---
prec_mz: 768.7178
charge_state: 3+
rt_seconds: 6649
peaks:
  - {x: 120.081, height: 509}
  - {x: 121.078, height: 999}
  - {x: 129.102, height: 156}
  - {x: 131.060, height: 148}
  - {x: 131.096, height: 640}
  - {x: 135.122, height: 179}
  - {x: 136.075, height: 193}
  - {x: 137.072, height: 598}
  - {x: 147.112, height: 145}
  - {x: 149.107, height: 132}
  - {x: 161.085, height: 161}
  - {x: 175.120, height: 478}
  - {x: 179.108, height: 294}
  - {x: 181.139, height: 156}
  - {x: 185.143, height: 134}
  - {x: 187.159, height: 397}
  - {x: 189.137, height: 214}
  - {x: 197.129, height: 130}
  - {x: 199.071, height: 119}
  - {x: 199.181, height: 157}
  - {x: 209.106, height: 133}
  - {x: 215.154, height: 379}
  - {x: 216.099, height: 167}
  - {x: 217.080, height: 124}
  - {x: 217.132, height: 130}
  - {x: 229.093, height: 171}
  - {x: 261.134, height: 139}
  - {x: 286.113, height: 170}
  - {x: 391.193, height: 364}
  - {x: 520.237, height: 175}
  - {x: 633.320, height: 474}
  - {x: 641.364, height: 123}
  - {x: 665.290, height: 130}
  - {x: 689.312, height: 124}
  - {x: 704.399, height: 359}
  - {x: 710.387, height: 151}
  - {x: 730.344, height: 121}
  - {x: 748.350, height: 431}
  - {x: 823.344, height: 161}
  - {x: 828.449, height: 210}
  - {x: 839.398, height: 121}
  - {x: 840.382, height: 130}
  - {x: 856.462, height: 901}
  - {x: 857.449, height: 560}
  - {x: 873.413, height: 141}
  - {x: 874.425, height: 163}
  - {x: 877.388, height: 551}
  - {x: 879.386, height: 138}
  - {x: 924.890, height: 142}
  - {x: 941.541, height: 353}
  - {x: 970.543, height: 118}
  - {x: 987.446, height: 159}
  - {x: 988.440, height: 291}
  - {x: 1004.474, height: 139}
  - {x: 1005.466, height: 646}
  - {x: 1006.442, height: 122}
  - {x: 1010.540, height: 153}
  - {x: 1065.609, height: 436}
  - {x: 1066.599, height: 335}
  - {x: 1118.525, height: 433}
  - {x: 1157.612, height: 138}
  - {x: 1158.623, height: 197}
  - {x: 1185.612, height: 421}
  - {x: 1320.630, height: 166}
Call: IRELESQISELQEDLESER via the M+1 peak (90%)
PTMs: none
Formula: C95H159N27O39
Calculated monoisotopic mass: 2302.1288 Da
Intensity explained: 34%
Annotated peaks:
b7	856.462
y8	1005.466
y7	877.388
y1	175.120
y5	633.320
y9	1118.525
y6	748.350
b10	1185.612
y3	391.193
a10 isotope	1158.623
y4	520.237
y8-H2O	987.446
b6-H2O	710.387
a10	1157.612
b5	641.364
y6-H2O	730.344

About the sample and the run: Species: Homo sapiens. Conditions of this sample: strain: primary fibroblasts; material: cell pellet; genotype: wild type; time: 7 days of labeling; growth state: confluent quiescent. The protein sample was treated with trypsin for digestion. Spectra were acquired by HCD fragmentation.